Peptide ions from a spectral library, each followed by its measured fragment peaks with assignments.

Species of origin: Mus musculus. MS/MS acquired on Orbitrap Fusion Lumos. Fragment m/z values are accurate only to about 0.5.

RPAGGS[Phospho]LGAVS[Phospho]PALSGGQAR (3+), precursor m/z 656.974
129.06(0.18) [a1]
136.03(0.64)
141.12(0.15)
146.99(0.16)
152.04(0.34)
152.98(0.12)
157.02(0.26) [y1-H2O]
158.08(0.14)
167.09(0.19)
169.09(0.13)
171.08(0.18)
175.07(0.18) [y1]
181.16(0.13)
185.06(0.27)
195.05(0.13)
199.13(0.11)
213.09(0.12)
217.09(0.13)
226.17(0.11)
238.09(0.27)
244.15(0.17)
254.10(0.30) [b2]
282.10(0.14)
297.22(0.11)
314.28(0.13)
336.15(0.13)
337.11(0.16)
367.08(0.12)
420.08(0.12)
429.64(0.12)
439.03(0.12)
457.08(0.11)
459.35(0.12)
463.22(0.13)
464.37(0.14)
470.99(0.14)
483.79(0.11)
484.99(0.17)
486.86(0.12)
488.19(0.37) [y5]
489.30(0.15) [y5 iso1]
493.79(0.43)
494.54(0.14)
498.91(0.11)
502.45(0.16)
503.64(0.12)
508.02(0.40)
509.23(0.14)
512.85(0.17)
513.63(0.15)
523.09(0.12)
525.29(0.13)
542.55(0.19)
543.47(0.44)
544.33(0.15)
545.33(0.11)
552.98(0.17)
556.83(0.33) [b12-H3PO4^2]
558.17(0.18) [y6-NH3]
559.25(0.17)
570.13(0.13)
575.20(1.00) [y6]
576.31(0.38) [y6 iso1]
577.20(0.12)
578.22(0.15)
585.40(0.14)
591.24(0.14)
592.25(0.37) [b13-H3PO4^2]
603.01(0.13)
607.45(0.16)
621.29(0.14) [b7-H3PO4]
624.01(0.13)
639.26(0.13)
640.28(0.14)
678.38(0.23)
679.30(0.12)
688.42(0.77) [y7]
689.29(0.22) [y7 iso1]
691.65(0.15)
721.37(0.35)
722.34(0.19)
749.36(0.47) [b9-H3PO4 or b17-H3PO4^2]
750.29(0.14)
759.35(0.47) [y8]
760.41(0.14) [y8 iso1]
770.25(0.12)
776.28(0.12) [b8]
792.96(0.19)
823.55(0.11)
825.92(0.12)
847.26(0.13) [b9]
848.09(0.18)
856.34(0.13) [y9]
857.40(0.22)
858.42(0.18)
859.37(0.12)
917.32(0.12)
918.31(0.12)
953.50(0.23)
1015.60(0.12)
Estimated confidence: 99%